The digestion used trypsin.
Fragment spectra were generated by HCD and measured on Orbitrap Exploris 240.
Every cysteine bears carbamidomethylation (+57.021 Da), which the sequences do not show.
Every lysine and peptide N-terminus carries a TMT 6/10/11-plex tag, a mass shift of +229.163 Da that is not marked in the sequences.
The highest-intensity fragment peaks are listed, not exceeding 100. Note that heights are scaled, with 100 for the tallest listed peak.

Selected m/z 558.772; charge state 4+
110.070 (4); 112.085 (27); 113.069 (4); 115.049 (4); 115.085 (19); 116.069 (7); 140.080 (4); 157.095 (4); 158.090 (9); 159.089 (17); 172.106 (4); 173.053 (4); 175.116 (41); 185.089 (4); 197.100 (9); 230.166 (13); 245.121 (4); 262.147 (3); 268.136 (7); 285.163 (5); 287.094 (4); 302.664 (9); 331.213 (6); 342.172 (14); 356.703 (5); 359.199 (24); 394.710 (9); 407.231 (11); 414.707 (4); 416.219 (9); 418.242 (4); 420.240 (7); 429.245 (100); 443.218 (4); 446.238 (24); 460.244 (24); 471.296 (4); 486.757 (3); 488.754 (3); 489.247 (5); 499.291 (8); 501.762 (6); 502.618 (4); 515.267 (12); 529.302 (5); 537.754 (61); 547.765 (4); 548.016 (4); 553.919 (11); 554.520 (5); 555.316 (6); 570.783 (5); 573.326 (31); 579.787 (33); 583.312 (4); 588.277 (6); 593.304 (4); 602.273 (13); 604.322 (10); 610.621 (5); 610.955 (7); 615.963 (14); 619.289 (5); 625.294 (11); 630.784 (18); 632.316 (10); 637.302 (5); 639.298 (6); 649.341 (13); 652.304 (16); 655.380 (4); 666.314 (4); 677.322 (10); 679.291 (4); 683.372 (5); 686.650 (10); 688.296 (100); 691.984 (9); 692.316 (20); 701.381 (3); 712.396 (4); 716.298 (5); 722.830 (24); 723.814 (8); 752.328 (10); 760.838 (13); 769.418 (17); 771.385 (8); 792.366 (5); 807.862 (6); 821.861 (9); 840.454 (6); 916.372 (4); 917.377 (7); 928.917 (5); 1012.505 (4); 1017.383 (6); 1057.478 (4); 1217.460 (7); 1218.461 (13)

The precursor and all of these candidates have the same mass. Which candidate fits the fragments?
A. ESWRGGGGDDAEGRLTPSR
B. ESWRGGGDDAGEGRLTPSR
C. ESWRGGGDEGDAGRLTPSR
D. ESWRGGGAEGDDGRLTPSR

Answer C: ESWRGGGDEGDAGRLTPSR.

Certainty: 99%
Fragment assignments: {"688.296": "b11²⁺", "429.245": "y8²⁺", "537.754": "b8²⁺", "175.116": "y1", "579.787": "y11²⁺", "573.326": "y5", "112.085": "R-NH3 immonium", "460.244": "y4", "722.830": "y15²⁺", "446.238": "b2", "359.199": "y3", "630.784": "b10²⁺", "769.418": "y7-NH3", "159.089": "W immonium", "342.172": "y3-NH3", "230.166": "tag ion", "602.273": "b9²⁺", "515.267": "y10²⁺", "553.919": "b14³⁺", "625.294": "b16³⁺", "686.650": "b18³⁺", "604.322": "a3", "632.316": "b3", "752.328": "b13²⁺", "821.861": "b14-NH3²⁺", "394.710": "b4²⁺", "158.090": "y1-NH3", "771.385": "b4-NH3", "723.814": "b12²⁺", "420.240": "y8-H2O²⁺", "331.213": "a1", "840.454": "y8-NH3", "555.316": "y5-H2O", "285.163": "internal-AGR", "928.917": "y18-NH3²⁺", "356.703": "y6-NH3²⁺", "570.783": "y11-H2O²⁺", "637.302": "y12²⁺", "554.520": "prec-NH3⁴⁺", "792.366": "y16-NH3²⁺", "414.707": "b5-NH3²⁺", "157.095": "internal-PS-CO", "443.218": "y4-NH3", "287.094": "internal-GGGD", "1057.478": "b8-NH3", "679.291": "b11-H2O²⁺", "712.396": "y6-NH3", "185.089": "internal-PS", "173.053": "internal-GD", "418.242": "a2", "245.121": "y2-NH3", "1012.505": "y10-NH3", "115.049": "internal-GG", "262.147": "y2", "486.757": "y9²⁺"}